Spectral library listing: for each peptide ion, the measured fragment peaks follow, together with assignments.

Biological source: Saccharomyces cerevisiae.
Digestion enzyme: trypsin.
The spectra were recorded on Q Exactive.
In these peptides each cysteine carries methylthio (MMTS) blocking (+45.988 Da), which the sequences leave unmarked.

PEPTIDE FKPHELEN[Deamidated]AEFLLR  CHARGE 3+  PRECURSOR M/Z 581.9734
120.0807:50% "immonium F"
129.1021:100%
130.0856:3%
136.0755:35%
143.1173:6%
147.1120:10%
148.0594:3%
157.0966:3%
159.0762:5%
166.0606:7%
169.1336:5%
173.1283:4%
175.1186:18% "y1+"
183.1126:3%
185.1641:3%
187.1438:61%
197.1279:8%
201.1226:10%
215.1385:23%
218.1497:3%
229.1171:3%
231.1487:3%
235.1187:39%
243.1336:7%
267.1077:4%
276.1692:9% "b2+"
288.2033:13% "y2+"
299.1379:20%
340.1938:3%
344.1807:9%
360.2236:3%
364.1548:12%
381.2131:9%
401.2859:16% "y3+"
475.2507:3%
477.2435:9% "internal-PHEL"
510.2802:3% "b4+"
548.3535:35% "y4+"
606.2820:11%
612.3090:8%
613.3202:3%
637.3303:3%
659.3870:3% "y5-H2O+"
677.3989:25% "y5+"
686.3463:7% "y11++"
709.8817:3%
721.3137:8% "internal-PHELEN[Deamidated]"
734.3847:3%
734.8708:10% "y12++"
748.4343:29% "y6+"
752.3585:7%
782.4352:3%
786.3959:7%
863.4598:35% "y7+"
873.4341:7%
960.4619:12%
974.5066:5%
992.5049:17% "y8+"
1071.4890:4%
1089.5037:8%
1105.5975:12% "y9+"
1171.5796:3%
1216.6196:3% "y10-H2O+"
1234.6320:14% "y10+"
ID confidence: firm

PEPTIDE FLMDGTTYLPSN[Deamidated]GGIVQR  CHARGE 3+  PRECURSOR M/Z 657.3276
136.0752:42% "immonium Y"
143.1165:4%
147.1118:5%
157.0964:14% "internal-PS-CO"
157.1328:4%
173.1279:4%
175.1176:20% "y1+"
183.1492:5% "internal-LP-CO"
185.0915:13% "internal-PS"
185.1277:5%
187.1435:15%
197.1272:6%
199.1798:11%
201.1230:11%
211.1433:4% "internal-LP"
215.1385:12%
226.1175:3%
233.1633:29% "a2+"
243.1326:6%
254.1489:4%
261.1584:13% "b2+"
268.1658:5%
277.1566:4%
286.1748:4%
298.1746:10% "internal-LPS"
303.1738:4% "y2+"
312.1517:4%
343.1597:4% "internal-N[Deamidated]GGI"
344.1799:6%
357.1397:4% "internal-PSN[Deamidated]G"
402.2430:5% "y3+"
427.2162:4%
443.2468:4%
454.2259:4%
455.7375:4% "y9-H2O++"
464.7434:30% "y9++"
508.2684:5%
514.2964:14%
526.2834:5%
544.2923:4%
572.3500:4% "y5+"
629.3712:64% "y6+"
639.3702:6%
688.3516:4%
744.3963:55% "y7+"
748.3231:5% "b7-H2O+"
780.3524:3%
813.4124:4% "y8-H2O+"
831.4298:64% "y8+"
837.4529:4%
841.4167:5%
844.4915:6%
850.4850:6%
910.4711:21% "y9-H2O+"
911.4093:11%
915.5349:19%
916.5151:4%
928.4794:100% "y9+"
1085.5156:4%
1112.5742:5%
1129.6564:4%
1186.5723:4%
1187.5663:4%
1204.6381:5% "y11+"
ID confidence: firm